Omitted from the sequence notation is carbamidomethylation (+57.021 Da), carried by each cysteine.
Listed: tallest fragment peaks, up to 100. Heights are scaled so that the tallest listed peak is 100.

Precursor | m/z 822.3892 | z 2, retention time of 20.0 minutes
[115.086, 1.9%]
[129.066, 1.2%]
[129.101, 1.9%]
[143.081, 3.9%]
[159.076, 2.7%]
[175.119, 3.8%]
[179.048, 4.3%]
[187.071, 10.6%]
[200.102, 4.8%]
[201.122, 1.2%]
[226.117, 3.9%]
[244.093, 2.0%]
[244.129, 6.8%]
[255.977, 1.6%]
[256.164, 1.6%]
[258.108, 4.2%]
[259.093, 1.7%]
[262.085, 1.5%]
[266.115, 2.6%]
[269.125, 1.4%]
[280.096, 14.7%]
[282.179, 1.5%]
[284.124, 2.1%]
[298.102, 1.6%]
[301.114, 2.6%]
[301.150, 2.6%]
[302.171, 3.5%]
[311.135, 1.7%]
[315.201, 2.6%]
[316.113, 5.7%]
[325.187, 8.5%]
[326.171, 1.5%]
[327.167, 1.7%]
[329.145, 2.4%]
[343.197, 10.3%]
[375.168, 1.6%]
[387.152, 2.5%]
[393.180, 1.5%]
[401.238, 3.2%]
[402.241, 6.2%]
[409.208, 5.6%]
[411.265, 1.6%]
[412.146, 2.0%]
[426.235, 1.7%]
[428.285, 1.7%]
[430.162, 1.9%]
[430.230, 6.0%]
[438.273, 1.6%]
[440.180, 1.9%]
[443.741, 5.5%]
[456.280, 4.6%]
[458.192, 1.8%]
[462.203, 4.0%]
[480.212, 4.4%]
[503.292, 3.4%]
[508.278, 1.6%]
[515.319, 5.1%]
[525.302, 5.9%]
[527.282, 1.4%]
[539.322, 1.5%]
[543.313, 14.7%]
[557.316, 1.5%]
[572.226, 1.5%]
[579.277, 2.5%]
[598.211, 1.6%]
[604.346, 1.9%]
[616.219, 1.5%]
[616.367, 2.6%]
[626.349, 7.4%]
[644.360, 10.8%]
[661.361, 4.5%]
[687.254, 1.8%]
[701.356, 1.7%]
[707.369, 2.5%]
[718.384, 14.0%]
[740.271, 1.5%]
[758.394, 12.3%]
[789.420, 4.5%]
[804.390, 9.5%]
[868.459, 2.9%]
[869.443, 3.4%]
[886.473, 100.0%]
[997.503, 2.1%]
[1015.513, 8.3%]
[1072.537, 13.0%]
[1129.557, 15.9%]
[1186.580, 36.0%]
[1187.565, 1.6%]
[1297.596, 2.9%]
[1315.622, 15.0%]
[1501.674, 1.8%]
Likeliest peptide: AAGEEGGGEPAGGTTGGIR, firm
Modifications: none
Chemical formula: C65H106N22O28
Intensity explained: 61%
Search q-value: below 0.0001
Protein: RNA polymerase I specific transcription initiation factor RRN3 (TGME49_238880, S8F4W9)
Explained peaks:
- a2, 115.086
- internal AG, 129.066
- b2, 143.081
- internal GT, 159.076
- y1, 175.119
- internal GE, 187.071
- b3, 200.102
- internal PAG, 226.117
- internal EGG, 244.093
- internal AGE, 258.108
- internal EE, 259.093
- internal GEP-18, 266.115
- internal GEP, 284.124
- internal GEE-18, 298.102
- internal EGGG, 301.114
- a4, 301.150
- b4-18, 311.135
- internal GEE, 316.113
- b4, 329.145
- internal AGEE, 387.152
- y4, 402.241
- b5-18, 440.180
- y10^2+, 443.741
- b5, 458.192
- y5, 503.292
- b7, 572.226
- y6, 604.346
- y7, 661.361
- y8-17, 701.356
- y8, 718.384
- y9, 789.420
- y10-18, 868.459
- y10-17, 869.443
- y10, 886.473
- y11-18, 997.503
- y11, 1015.513
- y12, 1072.537
- y13, 1129.557
- y14, 1186.580
- y15, 1315.622
- y17, 1501.674

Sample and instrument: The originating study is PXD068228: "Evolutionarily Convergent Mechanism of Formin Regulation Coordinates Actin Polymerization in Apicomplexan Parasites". Biological source: Toxoplasma gondii ME49. For digestion, trypsin was used. Mass spectrometer used: Orbitrap Eclipse.